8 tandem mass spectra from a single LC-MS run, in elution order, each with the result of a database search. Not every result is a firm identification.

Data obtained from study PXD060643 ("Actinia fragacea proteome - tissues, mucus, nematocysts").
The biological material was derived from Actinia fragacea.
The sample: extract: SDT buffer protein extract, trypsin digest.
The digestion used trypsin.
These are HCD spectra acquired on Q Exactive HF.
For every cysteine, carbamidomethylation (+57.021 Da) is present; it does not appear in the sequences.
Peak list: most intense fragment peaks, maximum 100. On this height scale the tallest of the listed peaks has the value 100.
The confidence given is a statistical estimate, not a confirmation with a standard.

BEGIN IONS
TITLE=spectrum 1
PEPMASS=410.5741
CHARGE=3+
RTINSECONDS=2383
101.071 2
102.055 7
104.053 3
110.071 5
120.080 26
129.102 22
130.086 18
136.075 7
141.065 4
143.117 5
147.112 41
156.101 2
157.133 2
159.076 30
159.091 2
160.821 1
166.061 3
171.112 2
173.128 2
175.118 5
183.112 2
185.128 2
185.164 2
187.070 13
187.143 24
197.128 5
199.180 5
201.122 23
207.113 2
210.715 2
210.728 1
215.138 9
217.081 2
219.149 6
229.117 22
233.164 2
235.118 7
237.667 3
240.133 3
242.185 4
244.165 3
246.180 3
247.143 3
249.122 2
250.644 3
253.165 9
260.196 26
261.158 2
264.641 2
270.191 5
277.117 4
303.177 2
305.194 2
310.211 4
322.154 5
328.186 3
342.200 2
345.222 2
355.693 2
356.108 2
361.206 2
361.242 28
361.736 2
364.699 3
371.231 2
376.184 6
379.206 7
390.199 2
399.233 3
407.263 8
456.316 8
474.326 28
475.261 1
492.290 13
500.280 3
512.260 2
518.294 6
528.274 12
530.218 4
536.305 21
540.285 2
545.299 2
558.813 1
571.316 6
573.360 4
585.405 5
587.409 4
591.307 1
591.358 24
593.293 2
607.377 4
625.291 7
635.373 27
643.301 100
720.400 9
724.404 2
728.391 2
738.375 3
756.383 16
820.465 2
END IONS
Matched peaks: 147.11: y1 +K, 260.20: y2 +L, 361.24: y3 +T, 474.33: y4 +L, 237.67: y4²⁺, 587.41: y5 +I, 558.81: y9²⁺, 270.19: b2 +LR, 399.23: b3 +E, 528.27: b4 +E, 264.64: b4²⁺, 643.30: b5 +D, 322.15: b5²⁺, 756.38: b6 +I, 129.10: y1-H2O, 130.09: y1-NH3, 242.19: y2-H2O, 456.32: y4-H2O, 253.17: b2-NH3, 625.29: b5-H2O, 738.38: b6-H2O, 500.28: a4, 728.39: a6, 187.14: internal LT-CO, 197.13: internal LT-H2O, 201.12: internal DI-CO, 215.14: internal LT, 229.12: internal DI, 342.20: internal DIL, 530.22: internal REED, 102.06: immonium E
Likeliest peptide: LREEDILTLK 99%
Monoisotopic mass: 1228.7027 Da
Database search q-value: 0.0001
Residues the ladder does not order: none

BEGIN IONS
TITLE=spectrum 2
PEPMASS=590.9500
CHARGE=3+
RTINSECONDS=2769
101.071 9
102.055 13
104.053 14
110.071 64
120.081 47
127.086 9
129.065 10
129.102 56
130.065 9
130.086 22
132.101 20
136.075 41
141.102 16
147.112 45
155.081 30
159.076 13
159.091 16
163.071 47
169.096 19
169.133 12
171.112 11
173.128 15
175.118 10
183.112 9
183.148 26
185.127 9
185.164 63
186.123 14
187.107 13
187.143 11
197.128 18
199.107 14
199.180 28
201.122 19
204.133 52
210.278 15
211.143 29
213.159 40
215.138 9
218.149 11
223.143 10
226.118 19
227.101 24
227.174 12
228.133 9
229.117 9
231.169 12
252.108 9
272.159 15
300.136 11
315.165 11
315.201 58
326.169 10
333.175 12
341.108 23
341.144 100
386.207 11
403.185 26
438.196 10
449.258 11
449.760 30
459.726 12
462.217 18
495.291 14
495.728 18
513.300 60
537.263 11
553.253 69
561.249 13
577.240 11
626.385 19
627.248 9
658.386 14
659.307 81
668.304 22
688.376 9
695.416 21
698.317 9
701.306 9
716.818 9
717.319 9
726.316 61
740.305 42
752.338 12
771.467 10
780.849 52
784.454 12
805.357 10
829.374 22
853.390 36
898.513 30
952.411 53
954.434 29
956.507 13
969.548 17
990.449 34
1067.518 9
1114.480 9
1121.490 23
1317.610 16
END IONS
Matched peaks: 147.11: y1 +K, 204.13: y2 +G, 333.18: y3 +E, 462.22: y4 +E, 577.24: y5 +D, 740.31: y6 +Y, 853.39: y7 +L, 990.45: y8 +H, 495.73: y8²⁺, 1121.49: y9 +M, 561.25: y9²⁺, 1317.61: y11 +PV, 659.31: y11²⁺, 716.82: y12²⁺ +D, 752.34: y13²⁺ +A, 780.85: y14²⁺ +G, 829.37: y15²⁺ +P, 553.25: y15³⁺, 211.14: b2 +IP, 459.73: b9²⁺, 129.10: y1-H2O, 130.09: y1-NH3, 186.12: y2-H2O, 187.11: y2-NH3, 315.17: y3-H2O, 183.15: a2, 226.12: internal PGA, 341.14: internal PGAD, 438.20: internal PGADP, 537.26: internal PGADPV, 102.06: immonium E, 104.05: immonium M, 110.07: immonium H, 136.08: immonium Y, 717.32: y12²⁺ iso1
Likeliest peptide: IPGADPVMHLYDEEGK 99%
Monoisotopic mass: 1769.8294 Da
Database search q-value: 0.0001
Residues the ladder does not order: P6-V7

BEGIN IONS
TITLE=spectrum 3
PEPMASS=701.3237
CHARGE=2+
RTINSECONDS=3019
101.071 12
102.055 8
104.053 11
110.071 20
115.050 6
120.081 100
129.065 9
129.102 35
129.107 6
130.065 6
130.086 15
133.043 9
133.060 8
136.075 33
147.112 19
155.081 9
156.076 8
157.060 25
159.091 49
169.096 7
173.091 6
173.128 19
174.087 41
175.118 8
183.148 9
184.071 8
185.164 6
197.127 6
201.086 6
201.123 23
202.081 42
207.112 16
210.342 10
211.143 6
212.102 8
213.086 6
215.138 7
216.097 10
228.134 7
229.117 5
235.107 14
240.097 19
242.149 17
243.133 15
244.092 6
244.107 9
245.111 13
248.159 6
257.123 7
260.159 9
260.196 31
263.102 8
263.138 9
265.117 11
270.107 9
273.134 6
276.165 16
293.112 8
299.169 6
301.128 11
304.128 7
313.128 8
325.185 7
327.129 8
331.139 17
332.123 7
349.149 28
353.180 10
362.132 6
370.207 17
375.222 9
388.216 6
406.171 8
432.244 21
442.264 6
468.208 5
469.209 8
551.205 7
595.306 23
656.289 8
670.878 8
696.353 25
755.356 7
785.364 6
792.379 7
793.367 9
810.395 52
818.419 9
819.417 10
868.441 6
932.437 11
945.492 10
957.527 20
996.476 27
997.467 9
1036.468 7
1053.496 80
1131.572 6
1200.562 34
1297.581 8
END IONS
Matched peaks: 147.11: y1 +K, 260.20: y2 +L, 375.22: y3 +D, 432.24: y4 +G, 595.31: y5 +Y, 696.35: y6 +T, 810.40: y7 +N, 996.48: y8 +W, 1053.50: y9 +G, 1200.56: y10 +F, 202.08: b2 +NS, 349.15: b3 +F, 406.17: b4 +G, 129.10: y1-H2O, 130.09: y1-NH3, 792.38: y7-H2O, 793.37: y7-NH3, 1036.47: y9-NH3, 184.07: b2-H2O, 331.14: b3-H2O, 332.12: b3-NH3, 174.09: a2, 201.12: internal DL-CO, 207.11: internal SF-CO, 216.10: internal NT, 229.12: internal DL, 235.11: internal SF, 244.11: internal GW, 265.12: internal TY, 273.13: internal WN-CO, 301.13: internal WN, 120.08: immonium F, 136.08: immonium Y, 159.09: immonium W
Likeliest peptide: NSFGWNTYGDLK 99%
Monoisotopic mass: 1400.6361 Da
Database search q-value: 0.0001
Residues the ladder does not order: N1-S2

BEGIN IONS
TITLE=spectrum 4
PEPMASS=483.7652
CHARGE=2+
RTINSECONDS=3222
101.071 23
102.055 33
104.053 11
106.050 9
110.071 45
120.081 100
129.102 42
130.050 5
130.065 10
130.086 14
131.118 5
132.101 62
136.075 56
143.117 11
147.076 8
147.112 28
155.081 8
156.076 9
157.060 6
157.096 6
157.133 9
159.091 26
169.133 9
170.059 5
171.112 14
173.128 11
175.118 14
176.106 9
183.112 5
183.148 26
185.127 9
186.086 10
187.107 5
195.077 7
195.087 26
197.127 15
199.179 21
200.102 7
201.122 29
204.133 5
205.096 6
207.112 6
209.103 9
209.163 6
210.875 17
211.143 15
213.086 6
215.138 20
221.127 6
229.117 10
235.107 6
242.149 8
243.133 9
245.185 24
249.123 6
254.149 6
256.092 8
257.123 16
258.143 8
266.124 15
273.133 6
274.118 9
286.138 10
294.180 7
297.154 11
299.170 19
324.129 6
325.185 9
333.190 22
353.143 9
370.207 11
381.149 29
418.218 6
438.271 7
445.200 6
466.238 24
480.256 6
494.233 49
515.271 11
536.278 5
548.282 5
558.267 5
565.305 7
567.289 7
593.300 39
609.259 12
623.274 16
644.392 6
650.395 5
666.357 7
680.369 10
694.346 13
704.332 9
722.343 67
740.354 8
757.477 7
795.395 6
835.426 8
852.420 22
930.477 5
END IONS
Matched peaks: 132.10: y1 +L, 245.19: y2 +L, 195.09: b2 +GH, 266.12: b3 +A, 381.15: b4 +D, 494.23: b5 +I, 593.30: b6 +V, 297.15: b6²⁺, 722.34: b7 +E, 835.43: b8 +L, 418.22: b8²⁺, 704.33: b7-H2O, 466.24: a5, 565.31: a6, 694.35: a7, 324.13: internal HAD, 102.06: immonium E, 110.07: immonium H
Likeliest peptide: GHADIVELL 99%
Monoisotopic mass: 965.5182 Da
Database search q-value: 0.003
Residues the ladder does not order: G1-H2

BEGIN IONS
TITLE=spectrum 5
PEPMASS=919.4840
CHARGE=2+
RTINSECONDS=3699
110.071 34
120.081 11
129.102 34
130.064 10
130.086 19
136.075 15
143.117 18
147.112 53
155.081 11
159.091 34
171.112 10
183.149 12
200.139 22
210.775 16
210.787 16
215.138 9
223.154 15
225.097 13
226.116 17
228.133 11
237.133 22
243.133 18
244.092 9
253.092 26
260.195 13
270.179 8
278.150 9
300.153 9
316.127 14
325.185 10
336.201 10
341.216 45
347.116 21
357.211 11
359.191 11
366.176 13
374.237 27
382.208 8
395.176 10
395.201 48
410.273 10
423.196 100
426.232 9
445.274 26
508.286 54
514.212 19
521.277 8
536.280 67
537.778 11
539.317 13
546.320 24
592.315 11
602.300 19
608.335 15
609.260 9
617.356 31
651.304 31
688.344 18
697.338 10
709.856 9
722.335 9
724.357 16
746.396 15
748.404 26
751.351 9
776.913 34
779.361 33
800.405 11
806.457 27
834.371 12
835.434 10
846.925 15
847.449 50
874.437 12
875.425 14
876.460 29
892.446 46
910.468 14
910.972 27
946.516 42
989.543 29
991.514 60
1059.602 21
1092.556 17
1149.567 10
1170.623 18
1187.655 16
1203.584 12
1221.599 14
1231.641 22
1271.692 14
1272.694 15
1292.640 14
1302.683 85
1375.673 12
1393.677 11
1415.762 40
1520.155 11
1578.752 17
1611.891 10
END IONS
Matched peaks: 147.11: y1 +K, 260.20: y2 +I, 374.24: y3 +N, 445.27: y4 +A, 546.32: y5 +T, 617.36: y6 +A, 746.40: y7 +E, 847.45: y8 +T, 946.52: y9 +V, 1059.60: y10 +L, 1187.66: y11 +Q, 1302.68: y12 +D, 1415.76: y13 +I, 776.91: y14²⁺ +H, 171.11: b2 +GI, 423.20: b4 +DH, 536.28: b5 +I, 651.30: b6 +D, 779.36: b7 +Q, 892.45: b8 +L, 991.51: b9 +V, 1092.56: b10 +T, 1221.60: b11 +E, 1292.64: b12 +A, 1393.68: b13 +T, 697.34: b13²⁺, 1578.75: b15 +AN, 129.10: y1-H2O, 130.09: y1-NH3, 357.21: y3-NH3, 1170.62: y11-NH3, 874.44: b8-H2O, 875.43: b8-NH3, 537.78: b10-H2O²⁺, 1203.58: b11-H2O, 602.30: b11-H2O²⁺, 1375.67: b13-H2O, 688.34: b13-H2O²⁺, 724.36: b14-NH3²⁺, 143.12: a2, 395.20: a4, 508.29: a5, 910.47: precursor-H2O²⁺, 910.97: precursor-NH3²⁺, 200.14: internal NI-CO, 225.10: internal DH-CO, 228.13: internal NI, 244.09: internal DQ, 253.09: internal DH, 341.22: internal QLV, 366.18: internal IDH, 110.07: immonium H
Likeliest peptide: GIDHIDQLVTEATANIK 99%
Monoisotopic mass: 1836.9581 Da
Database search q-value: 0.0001
Residues the ladder does not order: G1-I2

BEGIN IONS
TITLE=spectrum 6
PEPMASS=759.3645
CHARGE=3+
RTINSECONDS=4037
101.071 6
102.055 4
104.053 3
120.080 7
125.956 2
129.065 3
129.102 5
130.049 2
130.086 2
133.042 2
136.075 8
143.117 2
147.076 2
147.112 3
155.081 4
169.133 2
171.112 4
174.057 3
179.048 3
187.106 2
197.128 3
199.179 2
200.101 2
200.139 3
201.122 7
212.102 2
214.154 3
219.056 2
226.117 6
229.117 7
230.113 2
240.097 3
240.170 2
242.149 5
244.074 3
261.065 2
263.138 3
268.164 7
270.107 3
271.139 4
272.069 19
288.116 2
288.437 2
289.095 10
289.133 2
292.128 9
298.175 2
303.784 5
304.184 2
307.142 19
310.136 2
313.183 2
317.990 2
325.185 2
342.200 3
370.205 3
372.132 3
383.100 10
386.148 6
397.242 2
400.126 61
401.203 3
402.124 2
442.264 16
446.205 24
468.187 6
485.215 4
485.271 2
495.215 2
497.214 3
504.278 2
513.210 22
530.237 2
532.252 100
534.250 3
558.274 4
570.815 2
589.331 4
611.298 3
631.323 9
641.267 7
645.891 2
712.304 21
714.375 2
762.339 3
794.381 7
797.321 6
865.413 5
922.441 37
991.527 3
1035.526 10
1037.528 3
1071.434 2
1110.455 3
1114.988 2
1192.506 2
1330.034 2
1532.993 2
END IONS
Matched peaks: nothing assigned
Likeliest peptide: none found

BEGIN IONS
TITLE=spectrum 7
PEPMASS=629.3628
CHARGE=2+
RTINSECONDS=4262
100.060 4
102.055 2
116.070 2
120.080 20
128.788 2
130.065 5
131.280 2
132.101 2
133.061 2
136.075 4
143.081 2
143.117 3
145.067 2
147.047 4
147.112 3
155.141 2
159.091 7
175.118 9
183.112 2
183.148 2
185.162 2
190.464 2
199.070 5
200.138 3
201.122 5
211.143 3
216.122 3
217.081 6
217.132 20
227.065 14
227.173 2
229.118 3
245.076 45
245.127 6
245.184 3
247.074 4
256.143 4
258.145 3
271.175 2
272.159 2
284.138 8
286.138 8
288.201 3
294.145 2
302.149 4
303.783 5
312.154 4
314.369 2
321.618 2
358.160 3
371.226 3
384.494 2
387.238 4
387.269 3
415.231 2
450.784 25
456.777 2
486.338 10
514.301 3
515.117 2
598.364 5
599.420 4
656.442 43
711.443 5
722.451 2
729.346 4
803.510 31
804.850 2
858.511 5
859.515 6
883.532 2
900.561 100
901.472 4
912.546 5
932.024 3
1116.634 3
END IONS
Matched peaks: 175.12: y1 +R, 288.20: y2 +I, 387.27: y3 +V, 486.34: y4 +V, 599.42: y5 +L, 656.44: y6 +G, 803.51: y7 +F, 900.56: y8 +P, 450.78: y8²⁺, 245.08: b2 +ED, 358.16: b3 +I, 271.18: y2-NH3, 883.53: y8-NH3, 227.07: b2-H2O, 102.06: a1, 217.08: a2, 183.15: internal IP-CO, 201.12: internal DI-CO, 211.14: internal IP, 217.13: internal PF-CO, 229.12: internal DI, 245.13: internal PF, 302.15: internal PFG, 415.23: internal IPFG, 514.30: internal PFGLV, 120.08: immonium F
Likeliest peptide: EDIPFGLVVIR 99%
Monoisotopic mass: 1256.7129 Da
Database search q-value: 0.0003
Residues the ladder does not order: E1-D2

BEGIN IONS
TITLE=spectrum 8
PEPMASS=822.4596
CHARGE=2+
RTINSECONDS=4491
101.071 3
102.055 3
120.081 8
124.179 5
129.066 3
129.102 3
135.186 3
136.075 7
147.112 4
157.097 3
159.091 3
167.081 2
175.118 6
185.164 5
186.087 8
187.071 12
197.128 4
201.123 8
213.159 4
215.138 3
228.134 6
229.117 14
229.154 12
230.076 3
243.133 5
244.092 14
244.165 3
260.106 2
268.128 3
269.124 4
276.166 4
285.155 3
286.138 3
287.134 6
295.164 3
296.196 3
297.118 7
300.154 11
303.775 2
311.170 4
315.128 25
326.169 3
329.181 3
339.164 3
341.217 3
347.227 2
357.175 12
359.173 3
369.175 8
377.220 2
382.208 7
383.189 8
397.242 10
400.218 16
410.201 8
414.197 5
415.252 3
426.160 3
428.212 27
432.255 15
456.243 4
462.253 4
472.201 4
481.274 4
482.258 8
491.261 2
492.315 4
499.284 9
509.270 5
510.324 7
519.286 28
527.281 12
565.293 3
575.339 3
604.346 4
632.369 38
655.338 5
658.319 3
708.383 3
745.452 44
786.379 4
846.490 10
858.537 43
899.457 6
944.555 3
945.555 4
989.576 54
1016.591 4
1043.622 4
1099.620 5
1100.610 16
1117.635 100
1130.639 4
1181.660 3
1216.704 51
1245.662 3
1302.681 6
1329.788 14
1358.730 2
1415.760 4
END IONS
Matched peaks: 175.12: y1 +R, 276.17: y2 +T, 432.26: y4 +GV, 519.29: y5 +S, 632.37: y6 +L, 745.45: y7 +I, 858.54: y8 +L, 989.58: y9 +M, 1117.64: y10 +Q, 1216.70: y11 +V, 1329.79: y12 +L, 129.07: b2 +AG, 186.09: b3 +G, 315.13: b4 +E, 428.21: b5 +L, 527.28: b6 +V, 655.34: b7 +Q, 786.38: b8 +M, 899.46: b9 +L, 1099.62: y10-H2O, 1100.61: y10-NH3, 297.12: b4-H2O, 410.20: b5-H2O, 509.27: b6-H2O, 101.07: a2, 287.13: a4, 400.22: a5, 499.28: a6, 129.10: internal GV-CO, 157.10: internal GV, 185.16: internal LV-CO, 187.07: internal GE, 201.12: internal LS, 213.16: internal LV, 215.14: internal EL-CO, 228.13: internal VQ, 243.13: internal EL, 244.09: internal GGE, 260.11: internal QM, 300.15: internal GEL, 341.22: internal LVQ, 357.18: internal GGEL, 359.17: internal VQM, 102.06: immonium E
Likeliest peptide: AGGELVQMLILSGVTR 99%
Monoisotopic mass: 1642.9076 Da
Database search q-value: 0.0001
Residues the ladder does not order: A1-G2, G13-V14